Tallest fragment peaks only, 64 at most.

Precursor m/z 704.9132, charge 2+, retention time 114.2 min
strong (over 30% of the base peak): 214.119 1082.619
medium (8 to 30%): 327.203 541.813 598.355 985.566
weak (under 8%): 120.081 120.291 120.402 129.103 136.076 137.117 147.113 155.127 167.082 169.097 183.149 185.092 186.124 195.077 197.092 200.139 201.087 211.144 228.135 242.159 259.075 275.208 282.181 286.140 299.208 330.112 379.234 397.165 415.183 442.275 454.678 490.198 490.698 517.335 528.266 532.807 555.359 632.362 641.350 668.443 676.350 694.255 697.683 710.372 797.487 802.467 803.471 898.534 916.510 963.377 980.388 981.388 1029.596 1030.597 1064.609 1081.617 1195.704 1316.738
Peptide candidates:
* VNLPSTEILSLSK[Label:13C(6)15N(2)] | almost certain
Modified residues: a heavy SILAC label on K13
Chemical formula: C56[13C]6H109N13[15N]2O21
Theoretical neutral mass: 1407.8064 Da
Precursor mass error: +3.8 ppm
Intensity explained: 77%
Backbone bonds with an ion: 10 of 12
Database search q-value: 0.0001
Precursor neutral mass: 1407.812 Da
Peak labels:
  155.127 y(1)
  242.159 y(2)
  442.275 y(4)
  555.359 y(5)
  668.443 y(6)
  797.487 y(7)
  898.534 y(8)
  985.566 y(9)
  1082.619 y(10)
  541.813 y(10) 2+
  1195.704 y(11)
  598.355 y(11) 2+
  214.119 b(2)
  327.203 b(3)
  137.117 y(1)-H2O
  1064.609 y(10)-H2O
  532.807 y(10)-H2O 2+
  197.092 b(2)-NH3
  186.124 a(2)
  299.208 a(3)
  167.082 int PS-H2O
  183.149 int LP-CO
  185.092 int PS
  200.139 int NL-CO
  211.144 int LP
  228.135 int NL
  286.140 int PST
  415.183 int PSTE
  528.266 int PSTEI
  641.350 int PSTEIL

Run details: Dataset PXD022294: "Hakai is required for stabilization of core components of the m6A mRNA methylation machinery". Taxonomy: Drosophila melanogaster. Recorded for this sample: strain: S2R+; material: cells; silac mix: Hakai knockdown (heavy) vs lacZ control knockdown (light), forward. Digestion protease: trypsin. Note that the data were acquired on Q Exactive Plus with HCD fragmentation.